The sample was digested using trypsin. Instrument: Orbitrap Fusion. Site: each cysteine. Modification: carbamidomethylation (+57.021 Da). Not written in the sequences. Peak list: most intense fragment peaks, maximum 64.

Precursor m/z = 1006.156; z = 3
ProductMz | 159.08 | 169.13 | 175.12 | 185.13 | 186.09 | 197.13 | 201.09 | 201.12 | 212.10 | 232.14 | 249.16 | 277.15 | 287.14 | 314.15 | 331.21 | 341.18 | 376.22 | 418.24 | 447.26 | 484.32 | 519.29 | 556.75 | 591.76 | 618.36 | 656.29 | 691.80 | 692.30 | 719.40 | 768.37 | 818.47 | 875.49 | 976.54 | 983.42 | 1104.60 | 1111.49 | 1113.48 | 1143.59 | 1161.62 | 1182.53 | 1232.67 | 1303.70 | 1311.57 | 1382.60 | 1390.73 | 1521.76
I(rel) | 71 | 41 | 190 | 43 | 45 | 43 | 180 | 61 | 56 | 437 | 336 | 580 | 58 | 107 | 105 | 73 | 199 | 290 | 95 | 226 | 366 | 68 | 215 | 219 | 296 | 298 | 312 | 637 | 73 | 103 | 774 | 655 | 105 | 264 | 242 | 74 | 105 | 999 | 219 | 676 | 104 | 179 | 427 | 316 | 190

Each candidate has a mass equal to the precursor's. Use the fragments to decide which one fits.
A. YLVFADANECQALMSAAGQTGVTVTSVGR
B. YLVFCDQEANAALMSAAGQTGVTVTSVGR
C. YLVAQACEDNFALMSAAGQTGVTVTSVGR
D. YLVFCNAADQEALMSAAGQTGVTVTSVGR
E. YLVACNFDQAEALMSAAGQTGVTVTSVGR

E fits best. Matched b and y ions per candidate: 20 for A, 20 for B, 21 for C, 21 for D and 24 for E.

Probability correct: 99%
Assignments:
159.08 → internal SA
175.12 → y1+
185.13 → internal AL
186.09 → internal GQ
201.09 → internal AE
201.12 → internal VT
232.14 → y2+
249.16 → a2+
277.15 → b2+
287.14 → internal GQT
331.21 → y3+
376.22 → b3+
418.24 → y4+
447.26 → b4+
519.29 → y5+
618.36 → y6+
719.40 → y7+
818.47 → y8+
875.49 → y9+
976.54 → y10+
983.42 → b8+
1104.60 → y11+
1111.49 → b9+
1161.62 → y12+
1182.53 → b10+
1232.67 → y13+
1303.70 → y14+
1311.57 → b11+
1382.60 → b12+
1390.73 → y15+
1521.76 → y16+